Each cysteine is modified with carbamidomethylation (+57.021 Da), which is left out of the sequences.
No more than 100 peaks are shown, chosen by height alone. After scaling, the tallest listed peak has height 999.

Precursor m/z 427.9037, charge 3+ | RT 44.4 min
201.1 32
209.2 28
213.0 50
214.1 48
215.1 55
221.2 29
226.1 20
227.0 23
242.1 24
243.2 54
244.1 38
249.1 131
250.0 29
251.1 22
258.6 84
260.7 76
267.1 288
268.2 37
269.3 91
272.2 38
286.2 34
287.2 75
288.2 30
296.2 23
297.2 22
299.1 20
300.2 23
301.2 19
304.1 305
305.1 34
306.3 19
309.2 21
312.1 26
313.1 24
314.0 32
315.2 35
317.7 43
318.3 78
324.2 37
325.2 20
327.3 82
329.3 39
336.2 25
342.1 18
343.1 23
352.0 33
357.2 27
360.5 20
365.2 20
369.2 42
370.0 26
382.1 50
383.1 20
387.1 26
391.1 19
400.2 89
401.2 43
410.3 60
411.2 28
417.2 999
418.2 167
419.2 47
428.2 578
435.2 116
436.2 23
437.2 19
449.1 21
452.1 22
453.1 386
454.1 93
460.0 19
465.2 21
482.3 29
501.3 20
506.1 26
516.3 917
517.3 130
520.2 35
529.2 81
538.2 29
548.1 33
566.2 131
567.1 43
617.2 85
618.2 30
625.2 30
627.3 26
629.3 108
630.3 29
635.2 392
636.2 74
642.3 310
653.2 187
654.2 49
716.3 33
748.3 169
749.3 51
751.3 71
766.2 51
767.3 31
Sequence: EHWISIVLER
Match confidence: almost certain, 99%
Other candidates: none
Modifications: none
Elemental formula: C59H92N16O16
Error: +1.2 ppm
Explained intensity: 60%
Protein's organism: Bacillus subtilis
Neutral mass: 1280.689 Da
Order taken from the database: E1-H2, E9-R10
What each peak is:
417.2 → y(3)
516.3 → y(4)
635.2 → b(5)-18
453.1 → b(3)
304.1 → y(2)
267.1 → b(2)
653.2 → b(5)
748.3 → b(6)-18
418.2 → y(3) M+1
249.1 → b(2)-18
566.2 → b(4)
517.3 → y(4) M+1
435.2 → b(3)-18
629.3 → y(5)
454.1 → b(3) M+1
400.2 → y(3)-17
258.6 → y(4)^2+
327.3 → b(5)^2+
636.2 → b(5)-18 M+1
749.3 → b(6)-18 M+1
654.2 → b(5) M+1
567.1 → b(4) M+1
716.3 → y(6)
630.3 → y(5) M+1
436.2 → b(3)-18 M+1

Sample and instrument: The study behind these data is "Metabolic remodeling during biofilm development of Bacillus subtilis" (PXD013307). The sample comes from Bacillus subtilis subsp. subtilis NCIB 3610 = ATCC 6051 = DSM 10. Conditions of this sample: strain: NCIB 3610; material: pellicle biofilm cells; time: 32 h. Proteins were subjected to digestion with trypsin. Precursor fragmentation: HCD. Expect fragment mass errors of up to 0.5 m/z.